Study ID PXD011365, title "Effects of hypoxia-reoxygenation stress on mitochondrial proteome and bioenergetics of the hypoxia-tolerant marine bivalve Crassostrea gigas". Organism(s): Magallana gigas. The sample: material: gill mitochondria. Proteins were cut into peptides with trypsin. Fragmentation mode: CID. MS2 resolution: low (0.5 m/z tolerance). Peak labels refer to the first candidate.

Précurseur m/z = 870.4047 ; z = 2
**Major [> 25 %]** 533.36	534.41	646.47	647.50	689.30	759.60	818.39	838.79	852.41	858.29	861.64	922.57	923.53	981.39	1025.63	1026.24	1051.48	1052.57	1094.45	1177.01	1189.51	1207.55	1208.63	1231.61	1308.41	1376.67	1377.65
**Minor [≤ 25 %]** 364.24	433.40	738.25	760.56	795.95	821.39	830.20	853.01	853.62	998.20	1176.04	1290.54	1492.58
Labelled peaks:
1377.65 → y12 13C
1376.67 → y12
1207.55 → b10
533.36 → y5
861.64 → prec-H2O(2+)
1094.45 → b9
646.47 → y6
689.30 → b6
922.57 → y8
818.39 → b7
981.39 → b8
1051.48 → y9
1189.51 → b10-H2O
1208.63 → b10 13C
1308.41 → b11
759.60 → y7
364.24 → b3
1290.54 → b11-H2O
Sequence: M[+15.9949]TDPDLEYLITNGNK
Conf.: fairly confident
Formula: C74H118N18O28S
Theoretical neutral mass: 1738.8084 Da
Precursor mass error: -7.8 ppm
Bonds covered: 7 of 14
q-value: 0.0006
Taxon: Magallana gigas
Observed mass: 1738.795 Da
Order taken from the database: M1-D3, P4-L6, N12-K15